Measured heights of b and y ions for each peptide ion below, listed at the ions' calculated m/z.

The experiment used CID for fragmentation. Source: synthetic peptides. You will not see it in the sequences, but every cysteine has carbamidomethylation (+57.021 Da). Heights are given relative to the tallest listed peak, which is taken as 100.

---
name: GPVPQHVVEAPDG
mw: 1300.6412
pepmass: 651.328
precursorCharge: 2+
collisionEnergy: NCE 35
mass: [254.150, 288.119, 359.156, 412.201, 472.253, 479.261, 488.199, 507.772, 524.757, 556.298, 574.291, 587.267, 613.812, 616.320, 622.817, 686.336, 715.389, 814.457, 823.394, 943.500, 951.453, 1014.537, 1048.506]
i: [5, 55, 19, 2, 2, 3, 7, 9, 12, 10, 5, 12, 53, 23, 17, 6, 13, 27, 7, 35, 2, 100, 27]
ion: ["b3+", "y3+", "y4+", "y8++", "b9++", "b5+", "y5+", "b10++", "y10++", "b11++", "y11++", "y6+", "b12++", "b6+", "y12++", "y7+", "b7+", "b8+", "y8+", "b9+", "y9+", "b10+", "y10+"]

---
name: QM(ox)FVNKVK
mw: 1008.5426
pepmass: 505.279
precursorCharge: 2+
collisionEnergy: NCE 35
mass: [423.170, 432.226, 441.249, 488.319, 522.238, 587.388, 636.281, 734.456, 863.444]
i: [29, 29, 14, 100, 29, 14, 14, 43, 29]
ion: ["b3+", "b7++", "y7++", "y4+", "b4+", "y5+", "b5+", "y6+", "b7+"]

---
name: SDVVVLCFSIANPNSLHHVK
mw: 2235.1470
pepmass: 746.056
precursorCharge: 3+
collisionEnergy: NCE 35
mass: [302.135, 383.240, 401.203, 466.259, 500.271, 523.281, 558.799, 613.356, 615.341, 633.383, 658.857, 720.415, 732.391, 773.386, 812.407, 868.949, 918.483, 920.455, 931.511, 968.017, 1007.487, 1017.551, 1045.554, 1191.608]
i: [10, 2, 12, 3, 12, 9, 8, 10, 6, 3, 10, 2, 16, 2, 51, 89, 100, 4, 2, 54, 2, 12, 2, 2]
ion: ["b3+", "y3+", "b4+", "y8++", "b5+", "y9++", "y10++", "b6+", "y11++", "y5+", "y12++", "y6+", "y13++", "b7+", "y14++", "y15++", "y16++", "b8+", "y8+", "y17++", "b9+", "y18++", "y9+", "b11+"]

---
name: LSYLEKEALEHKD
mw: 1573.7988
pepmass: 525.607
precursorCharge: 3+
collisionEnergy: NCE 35
mass: [201.123, 262.140, 321.166, 356.685, 364.187, 399.199, 421.206, 432.229, 467.748, 477.271, 485.254, 549.775, 588.811, 606.313, 641.325, 657.340, 687.849, 712.362, 721.388, 731.365, 734.408, 841.405, 863.451, 934.488]
i: [8, 3, 8, 5, 3, 100, 2, 1, 4, 2, 5, 9, 2, 23, 5, 2, 93, 3, 7, 55, 2, 2, 3, 4]
ion: ["b2+", "y2+", "y5++", "y6++", "b3+", "y3+", "y7++", "b7++", "b8++", "b4+", "y8++", "y9++", "b10++", "b5+", "y5+", "b11++", "y11++", "y6+", "b12++", "y12++", "b6+", "y7+", "b7+", "b8+"]

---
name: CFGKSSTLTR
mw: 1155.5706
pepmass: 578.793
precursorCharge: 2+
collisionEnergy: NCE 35
mass: [175.119, 276.167, 290.631, 308.106, 365.128, 384.671, 389.251, 396.732, 425.243, 441.213, 490.298, 491.737, 493.223, 498.777, 664.362, 667.287, 768.334, 792.457, 849.479, 881.419, 982.466, 996.547]
i: [4, 5, 3, 16, 26, 1, 6, 3, 13, 1, 9, 4, 10, 23, 100, 2, 2, 17, 88, 4, 5, 2]
ion: ["y1+", "y2+", "b5++", "b2+", "b3+", "b7++", "y3+", "y7++", "y8++", "b8++", "y4+", "b9++", "b4+", "y9++", "y6+", "b6+", "b7+", "y7+", "y8+", "b8+", "b9+", "y9+"]

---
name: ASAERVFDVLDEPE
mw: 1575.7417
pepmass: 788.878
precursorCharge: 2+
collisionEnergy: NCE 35
mass: [245.113, 374.156, 489.183, 515.257, 544.790, 602.267, 609.804, 614.326, 666.825, 674.325, 701.335, 715.352, 753.360, 761.394, 816.362, 876.421, 963.431, 975.489, 1062.499, 1088.573, 1203.600, 1218.600, 1332.643]
i: [40, 5, 6, 3, 2, 35, 2, 8, 11, 2, 11, 18, 2, 25, 6, 13, 4, 64, 2, 39, 21, 1, 100]
ion: ["y2+", "y3+", "y4+", "b5+", "b10++", "y5+", "y10++", "b6+", "b12++", "y11++", "y6+", "b13++", "y13++", "b7+", "y7+", "b8+", "y8+", "b9+", "y9+", "b10+", "b11+", "y10+", "b12+"]

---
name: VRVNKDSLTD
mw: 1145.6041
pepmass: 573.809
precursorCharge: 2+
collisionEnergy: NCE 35
mass: [235.092, 256.177, 299.195, 339.669, 348.177, 355.245, 356.709, 396.690, 400.225, 435.209, 446.225, 456.767, 469.288, 507.291, 524.275, 550.235, 597.383, 678.330, 712.410, 792.373, 799.442, 891.442, 912.526]
i: [55, 29, 4, 1, 18, 13, 28, 3, 14, 6, 3, 38, 50, 41, 4, 4, 50, 8, 100, 4, 19, 13, 71]
ion: ["y2+", "b2+", "b5++", "y6++", "y3+", "b3+", "b6++", "y7++", "b7++", "y4+", "y8++", "b8++", "b4+", "b9++", "y9++", "y5+", "b5+", "y6+", "b6+", "y7+", "b7+", "y8+", "b8+"]

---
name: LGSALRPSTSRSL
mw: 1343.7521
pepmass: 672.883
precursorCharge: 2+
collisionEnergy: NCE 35
mass: [329.182, 442.266, 462.267, 485.769, 508.796, 544.315, 563.820, 598.367, 607.336, 616.341, 650.347, 747.400, 782.452, 883.500, 970.532]
i: [1, 2, 1, 1, 1, 2, 24, 18, 9, 100, 3, 29, 2, 2, 2]
ion: ["b4+", "b5+", "y4+", "b10++", "y9++", "y10++", "b11++", "b6+", "b12++", "y12++", "y6+", "y7+", "b8+", "b9+", "b10+"]